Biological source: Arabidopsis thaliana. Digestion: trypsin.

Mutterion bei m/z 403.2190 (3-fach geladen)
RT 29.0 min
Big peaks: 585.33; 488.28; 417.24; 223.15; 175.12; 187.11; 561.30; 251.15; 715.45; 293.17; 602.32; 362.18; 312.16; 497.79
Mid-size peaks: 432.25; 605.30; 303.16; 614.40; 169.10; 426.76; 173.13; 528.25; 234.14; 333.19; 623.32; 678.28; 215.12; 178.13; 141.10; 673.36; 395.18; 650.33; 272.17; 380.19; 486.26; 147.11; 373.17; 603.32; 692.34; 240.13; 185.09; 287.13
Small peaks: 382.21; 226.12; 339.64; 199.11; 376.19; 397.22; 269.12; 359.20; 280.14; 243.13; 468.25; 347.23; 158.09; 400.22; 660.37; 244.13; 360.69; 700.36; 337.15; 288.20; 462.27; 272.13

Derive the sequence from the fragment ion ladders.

The precursor at m/z 403.2190, charge 3+, has a neutral mass of 1206.635 Da.

y series, read from the C-terminus, starting from water plus a proton (19.018):
y1 175.12: +156.10 = R
y3 417.24: +242.12 = maybe E + L/I, or K + N, or N + Q; order not shown
y4 488.28: +71.04 = A
y5 585.33: +97.05 = P
y6 700.36: +115.03 = D
Step from the final y ion to the whole peptide (MH+): 507.28 = a gap, not read here

b ladder, starting at 1.007 for a proton, read from the N-terminus:
b2 251.15: +250.14 = maybe H + L/I; order not shown
b3 380.19: +129.04 = E
b5 623.32: +243.13 = maybe D + K, or R + S; order not shown

The complement of y 700.36 lies 128.10 from b 380.19: K

That gives {250.14}EKDPA{242.12}R; these steps do not settle the rest.

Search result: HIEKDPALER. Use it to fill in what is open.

250.14 Da is HI, whose residues add up to 250.143.
242.12 Da is LE, whose residues add up to 242.127.
Calculated mass 1206.636 Da; observed 1206.635 Da.

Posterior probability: 0.99
Peak labels: 175.12 is y1 +R, 417.24 is y3 +LE, 488.28 is y4 +A, 585.33 is y5 +P, 293.17 is y5^2+, 700.36 is y6 +D, 251.15 is b2 +HI, 380.19 is b3 +E, 623.32 is b5 +KD, 312.16 is b5^2+, 360.69 is b6^2+ +P, 158.09 is y1-NH3, 287.13 is y2-NH3, 400.22 is y3-NH3, 362.18 is b3-H2O, 605.30 is b5-H2O, 303.16 is b5-H2O^2+, 223.15 is a2, 397.22 is precursor-H2O^3+, 141.10 is int(PA-CO), 169.10 is int(PA), 243.13 is int(IE), 244.13 is int(KD), 373.17 is int(EKD), 486.26 is int(IEKD)